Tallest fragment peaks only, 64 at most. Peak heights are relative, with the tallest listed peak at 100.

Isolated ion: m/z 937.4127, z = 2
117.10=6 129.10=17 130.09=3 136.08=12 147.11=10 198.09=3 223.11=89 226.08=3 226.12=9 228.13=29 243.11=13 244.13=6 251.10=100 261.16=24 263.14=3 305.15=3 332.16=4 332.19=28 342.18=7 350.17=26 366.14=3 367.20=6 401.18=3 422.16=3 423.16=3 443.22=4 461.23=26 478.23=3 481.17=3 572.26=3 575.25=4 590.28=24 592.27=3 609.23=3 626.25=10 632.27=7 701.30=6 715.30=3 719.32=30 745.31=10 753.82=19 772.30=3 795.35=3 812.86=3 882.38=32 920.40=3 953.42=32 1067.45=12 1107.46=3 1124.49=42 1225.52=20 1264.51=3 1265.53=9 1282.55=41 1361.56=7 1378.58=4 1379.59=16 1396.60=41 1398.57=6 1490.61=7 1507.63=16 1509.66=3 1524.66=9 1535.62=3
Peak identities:
* 147.11 = y(1) +K
* 261.16 = y(2) +N
* 332.19 = y(3) +A
* 461.23 = y(4) +E
* 590.28 = y(5) +E
* 719.32 = y(6) +E
* 882.38 = y(7) +Y
* 953.42 = y(8) +A
* 1124.49 = y(10) +GN
* 1225.52 = y(11) +T
* 1282.55 = y(12) +G
* 1396.60 = y(13) +N
* 1524.66 = y(14) +Q
* 251.10 = b(2) +SY
* 350.17 = b(3) +V
* 478.23 = b(4) +Q
* 592.27 = b(5) +N
* 129.10 = y(1)-18
* 130.09 = y(1)-17
* 244.13 = y(2)-17
* 443.22 = y(4)-18
* 572.26 = y(5)-18
* 1107.46 = y(10)-17
* 1265.53 = y(12)-17
* 1378.58 = y(13)-18
* 1507.63 = y(14)-17
* 753.82 = y(14)-18^2
* 332.16 = b(3)-18
* 575.25 = b(5)-17
* 632.27 = b(6)-17
* 223.11 = a(2)
* 228.13 = internal VQ
* 243.11 = internal QN
* 263.14 = internal YV
* 342.18 = internal VQN
* 401.18 = internal QNGT
* 136.08 = imm(Y)
Matches:
* SYVQNGTGNAYEEEANK [very strong]
PTMs: none
Formula: C78H116N22O32
Bond coverage: 14 of 16
Protein's organism: Homo sapiens
Measured neutral mass: 1872.811 Da
Order not shown by the fragments: S1-Y2, G8-N9

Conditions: The sample analysed here came from Homo sapiens. Ions fragmented via HCD.